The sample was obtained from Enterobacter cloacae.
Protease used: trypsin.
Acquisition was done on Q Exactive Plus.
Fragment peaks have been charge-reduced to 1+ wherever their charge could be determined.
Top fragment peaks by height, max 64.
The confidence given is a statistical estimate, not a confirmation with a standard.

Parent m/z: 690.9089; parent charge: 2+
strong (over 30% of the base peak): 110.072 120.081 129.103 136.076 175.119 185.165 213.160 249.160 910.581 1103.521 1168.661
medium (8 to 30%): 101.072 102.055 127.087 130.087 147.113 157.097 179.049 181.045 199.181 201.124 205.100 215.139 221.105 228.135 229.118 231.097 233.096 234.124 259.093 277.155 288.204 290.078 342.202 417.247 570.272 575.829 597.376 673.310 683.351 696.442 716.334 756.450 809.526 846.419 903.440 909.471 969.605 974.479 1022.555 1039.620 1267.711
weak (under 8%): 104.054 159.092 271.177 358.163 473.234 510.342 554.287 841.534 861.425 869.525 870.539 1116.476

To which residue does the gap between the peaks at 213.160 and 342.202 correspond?
A gap of 129.042 fits glutamate (E), residue mass 129.043.

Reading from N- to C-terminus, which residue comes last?
Lysine [K].

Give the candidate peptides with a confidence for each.
IVEETLVSHLLK [almost certain, 99%]

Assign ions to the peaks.
102.055 imm E
110.072 imm H
129.103 y1-H2O+
130.087 y1-NH3+
147.113 y1+
185.165 a2+
213.160 b2+
342.202 b3+
358.163 int. VEE
510.342 y4+
554.287 b5-H2O+
575.829 y10-H2O++
597.376 y5+
696.442 y6+
809.526 y7+
910.581 y8+
1039.620 y9+
1168.661 y10+

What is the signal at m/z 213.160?
The m/z 213.160 peak is b2+, meaning the first 2 residues (IV), charge 1+.

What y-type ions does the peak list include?
y1, y4, y5, y6, y7, y8, y9 and y10.